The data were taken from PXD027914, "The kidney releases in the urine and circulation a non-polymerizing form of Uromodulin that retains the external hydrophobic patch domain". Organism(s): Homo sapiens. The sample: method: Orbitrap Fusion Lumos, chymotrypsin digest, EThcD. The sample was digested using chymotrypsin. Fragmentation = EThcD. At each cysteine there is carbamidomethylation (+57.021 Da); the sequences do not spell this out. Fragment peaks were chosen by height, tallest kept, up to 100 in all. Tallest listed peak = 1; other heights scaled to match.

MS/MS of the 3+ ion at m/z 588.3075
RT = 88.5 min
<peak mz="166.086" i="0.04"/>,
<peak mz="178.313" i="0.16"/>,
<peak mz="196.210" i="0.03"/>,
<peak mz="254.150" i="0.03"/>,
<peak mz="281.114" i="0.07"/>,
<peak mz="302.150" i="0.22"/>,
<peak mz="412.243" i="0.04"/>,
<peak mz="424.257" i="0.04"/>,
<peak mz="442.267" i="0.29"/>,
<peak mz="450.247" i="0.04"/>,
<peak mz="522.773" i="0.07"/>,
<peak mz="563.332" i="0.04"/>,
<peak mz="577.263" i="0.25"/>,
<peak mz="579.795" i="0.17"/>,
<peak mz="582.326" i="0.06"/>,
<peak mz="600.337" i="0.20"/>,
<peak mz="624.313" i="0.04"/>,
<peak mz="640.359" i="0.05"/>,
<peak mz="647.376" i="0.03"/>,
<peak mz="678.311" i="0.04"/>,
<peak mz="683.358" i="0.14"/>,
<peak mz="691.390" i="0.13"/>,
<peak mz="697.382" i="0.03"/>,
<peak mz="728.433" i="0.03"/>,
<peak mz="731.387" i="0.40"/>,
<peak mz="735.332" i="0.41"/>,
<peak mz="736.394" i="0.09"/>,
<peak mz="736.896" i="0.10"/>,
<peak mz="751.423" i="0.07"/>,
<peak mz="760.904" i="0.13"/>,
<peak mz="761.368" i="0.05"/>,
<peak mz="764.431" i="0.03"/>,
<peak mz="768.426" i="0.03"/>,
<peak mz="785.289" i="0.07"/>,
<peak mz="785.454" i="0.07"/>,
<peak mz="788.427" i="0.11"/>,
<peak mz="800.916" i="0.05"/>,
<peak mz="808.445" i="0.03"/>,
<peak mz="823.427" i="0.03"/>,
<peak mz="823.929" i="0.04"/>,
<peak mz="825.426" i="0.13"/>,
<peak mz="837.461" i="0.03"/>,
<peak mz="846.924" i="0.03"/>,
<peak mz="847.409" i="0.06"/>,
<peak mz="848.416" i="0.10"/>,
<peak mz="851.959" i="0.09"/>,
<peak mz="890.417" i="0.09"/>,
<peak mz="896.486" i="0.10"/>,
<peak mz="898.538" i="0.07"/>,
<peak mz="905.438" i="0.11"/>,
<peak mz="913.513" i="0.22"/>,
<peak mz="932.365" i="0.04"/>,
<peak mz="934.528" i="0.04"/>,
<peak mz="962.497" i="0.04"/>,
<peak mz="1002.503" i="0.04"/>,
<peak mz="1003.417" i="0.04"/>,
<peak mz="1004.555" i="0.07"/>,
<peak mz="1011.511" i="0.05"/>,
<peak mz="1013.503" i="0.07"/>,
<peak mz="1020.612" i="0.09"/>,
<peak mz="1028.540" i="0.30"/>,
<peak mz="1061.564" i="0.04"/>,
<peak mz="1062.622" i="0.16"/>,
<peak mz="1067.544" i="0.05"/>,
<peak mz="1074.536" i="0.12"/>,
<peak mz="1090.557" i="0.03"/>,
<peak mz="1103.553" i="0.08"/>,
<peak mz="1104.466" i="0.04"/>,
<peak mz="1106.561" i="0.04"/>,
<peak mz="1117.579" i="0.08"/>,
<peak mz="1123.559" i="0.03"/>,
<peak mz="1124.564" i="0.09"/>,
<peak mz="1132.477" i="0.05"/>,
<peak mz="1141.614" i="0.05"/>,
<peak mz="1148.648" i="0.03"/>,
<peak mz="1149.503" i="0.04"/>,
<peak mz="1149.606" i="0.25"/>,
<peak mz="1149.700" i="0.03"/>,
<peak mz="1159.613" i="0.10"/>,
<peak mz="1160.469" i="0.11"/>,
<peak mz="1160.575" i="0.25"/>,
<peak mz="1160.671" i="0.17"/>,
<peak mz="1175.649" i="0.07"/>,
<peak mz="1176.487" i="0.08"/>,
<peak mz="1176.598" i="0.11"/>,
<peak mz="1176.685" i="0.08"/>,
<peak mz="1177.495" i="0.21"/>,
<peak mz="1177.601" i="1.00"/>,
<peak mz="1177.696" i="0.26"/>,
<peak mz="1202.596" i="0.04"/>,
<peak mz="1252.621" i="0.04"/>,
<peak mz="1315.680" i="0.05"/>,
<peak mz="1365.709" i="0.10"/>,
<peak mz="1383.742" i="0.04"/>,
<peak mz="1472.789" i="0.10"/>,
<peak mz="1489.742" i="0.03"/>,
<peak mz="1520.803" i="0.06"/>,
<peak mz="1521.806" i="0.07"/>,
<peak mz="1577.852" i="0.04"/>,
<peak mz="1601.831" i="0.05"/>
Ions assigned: y2 (302.15), z5 (640.36), z6 (697.38), z9 (1013.50), z13 (1489.74), z14++ (823.43), b13++ (731.39), c3 (412.24), c6 (751.42), c7 (808.45), c9 (1067.54), c10 (1124.56), c11 (1252.62), c12 (1365.71), c12++ (683.36), c14++ (788.43), c10-H (1123.56), z14++ iso1 (823.93)
ID: TRHEPIGVCGQIIPW
Chance of being right: 90%
Modified residues: only the fixed ones; Chemical formula: C79H123N23O21S; Calculated mass: 1761.8985 Da; Bond coverage: 11 of 14; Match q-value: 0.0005; Neutral mass: 1761.901 Da
Another precursor seems to contribute: GTIGIGTPAQDF [z=2] - y1 (166.09), y2 (281.11), b5 (442.27), y5 (577.26), b7 (600.34), y6 (678.31), y7 (735.33), b9 (768.43), y8 (848.42), b10 (896.49), y9 (905.44), b11 (1011.51)